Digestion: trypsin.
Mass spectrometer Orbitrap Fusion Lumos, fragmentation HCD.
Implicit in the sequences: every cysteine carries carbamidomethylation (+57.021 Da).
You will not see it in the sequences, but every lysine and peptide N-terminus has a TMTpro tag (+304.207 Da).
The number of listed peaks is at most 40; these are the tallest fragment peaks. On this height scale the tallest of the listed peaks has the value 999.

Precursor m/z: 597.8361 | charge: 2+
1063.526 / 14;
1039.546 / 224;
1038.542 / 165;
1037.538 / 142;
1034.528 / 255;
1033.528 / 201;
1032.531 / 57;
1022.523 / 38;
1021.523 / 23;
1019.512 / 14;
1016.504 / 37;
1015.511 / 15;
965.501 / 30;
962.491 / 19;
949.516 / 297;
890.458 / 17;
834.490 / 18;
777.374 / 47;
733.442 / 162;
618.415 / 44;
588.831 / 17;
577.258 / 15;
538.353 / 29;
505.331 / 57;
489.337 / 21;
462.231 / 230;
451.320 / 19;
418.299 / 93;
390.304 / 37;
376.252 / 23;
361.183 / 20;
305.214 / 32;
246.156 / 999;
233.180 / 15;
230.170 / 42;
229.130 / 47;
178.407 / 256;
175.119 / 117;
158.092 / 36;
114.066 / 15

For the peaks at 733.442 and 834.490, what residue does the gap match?
The peaks are 101.048 apart, matching threonine (T) with residue mass 101.048.

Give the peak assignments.
mz,ion
175.119,y1 +R
246.156,y2 +A
361.183,y3 +D
462.231,y4 +T
577.258,y5 +D
777.374,y7 +SL
418.299,b1 +L
505.331,b2 +S
618.415,b3 +L
733.442,b4 +D
834.490,b5 +T
949.516,b6 +D
158.092,y1-17
229.130,y2-17
390.304,a1
588.831,parent-18^2+
305.214,whole tag

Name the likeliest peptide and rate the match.
LSLDTDAR (almost certain, 99%)

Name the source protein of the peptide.
SAFB-like transcription modulator (SLTM, Q9NWH9), residues 747 to 754.

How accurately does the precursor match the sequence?
Computed m/z 597.8361, giving 0.0 ppm error.

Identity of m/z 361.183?
The ion observed at m/z 361.183 is y3. It represents the last 3 residues (DAR), charge 1+.

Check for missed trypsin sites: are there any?
Missed cleavages: none.